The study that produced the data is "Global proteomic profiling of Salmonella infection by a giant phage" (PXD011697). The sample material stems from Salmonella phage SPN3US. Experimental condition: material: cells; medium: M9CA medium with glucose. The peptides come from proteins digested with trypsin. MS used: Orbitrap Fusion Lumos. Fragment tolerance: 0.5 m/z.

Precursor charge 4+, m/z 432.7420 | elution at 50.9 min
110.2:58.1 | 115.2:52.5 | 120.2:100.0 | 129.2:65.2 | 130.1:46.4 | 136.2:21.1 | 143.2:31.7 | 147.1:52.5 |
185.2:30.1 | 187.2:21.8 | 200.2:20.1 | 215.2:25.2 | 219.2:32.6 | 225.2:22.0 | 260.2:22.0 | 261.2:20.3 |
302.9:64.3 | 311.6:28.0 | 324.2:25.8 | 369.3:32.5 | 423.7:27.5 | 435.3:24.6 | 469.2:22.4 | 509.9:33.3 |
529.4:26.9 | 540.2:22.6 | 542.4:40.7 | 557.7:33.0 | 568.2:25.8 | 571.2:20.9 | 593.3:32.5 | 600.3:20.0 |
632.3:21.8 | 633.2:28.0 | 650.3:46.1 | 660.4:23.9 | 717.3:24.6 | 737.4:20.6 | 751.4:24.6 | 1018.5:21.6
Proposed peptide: AADESHVPALHQLVLK (fairly confident, 90%)
PTMs: none | Calculated mass: 1726.9366 Da | Precursor error: +1.3 ppm | Share of listed intensity explained: 31% | Backbone bonds with an ion: 6 of 15 | Order taken from the database: D3-V7, P8-L10, Q12-V14
Peak labels:
110.2	imm H
115.2	a_2
129.2	y_1-H2O
143.2	b_2
147.1	y_1
260.2	y_2
509.9	y_9^2
529.4	y_14^3
600.3	y_5
737.4	y_6
1018.5	y_9